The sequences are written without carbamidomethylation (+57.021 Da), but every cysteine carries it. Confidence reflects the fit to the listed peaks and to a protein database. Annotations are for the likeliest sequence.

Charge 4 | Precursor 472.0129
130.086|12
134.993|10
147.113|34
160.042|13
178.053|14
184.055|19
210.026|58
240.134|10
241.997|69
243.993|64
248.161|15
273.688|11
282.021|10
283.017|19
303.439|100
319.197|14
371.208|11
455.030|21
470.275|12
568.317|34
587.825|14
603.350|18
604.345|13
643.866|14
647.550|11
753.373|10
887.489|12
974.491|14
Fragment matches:
m/z 147.113: y1 +K
m/z 248.161: y2 +T
m/z 319.197: y3 +A
m/z 603.350: y6 +ANV
m/z 887.489: y8 +HF
m/z 643.866: y12²⁺
m/z 371.208: b3 +KQN
m/z 470.275: b4 +V
m/z 568.317: b10²⁺
m/z 130.086: y1-NH3
m/z 240.134: b2-NH3
Assignment: KQNVELAKSHFANVATK [high]
Theoretical neutral mass: 1884.0217 Da
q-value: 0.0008
Protein: Large ribosomal subunit protein uL4 C-terminal domain-containing protein (Dvir\GJ10395, B4M6G6)
Precursor neutral mass: 1884.022 Da
Order not shown by the fragments: K1-N3, L6-S9, A12-V14

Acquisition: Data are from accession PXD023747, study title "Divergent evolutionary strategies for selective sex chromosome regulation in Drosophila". The sample under study is from Drosophila virilis. The study asks how the dosage compensation complex selects X-chromosome binding sites in Drosophila virilis compared with D. melanogaster. FLAG-tagged virilis MSL2 was affinity-purified and its interacting proteins identified by label-free mass spectrometry against FLAG-only control pull-downs, with 4 biological replicates each. The sample: treatment: FLAG pull-down of MSL2vir-FLAG; extract: anti-FLAG affinity purification, on-bead tryptic digest. The proteins underwent trypsin digestion. MS/MS on Q Exactive HF, fragmentation by HCD.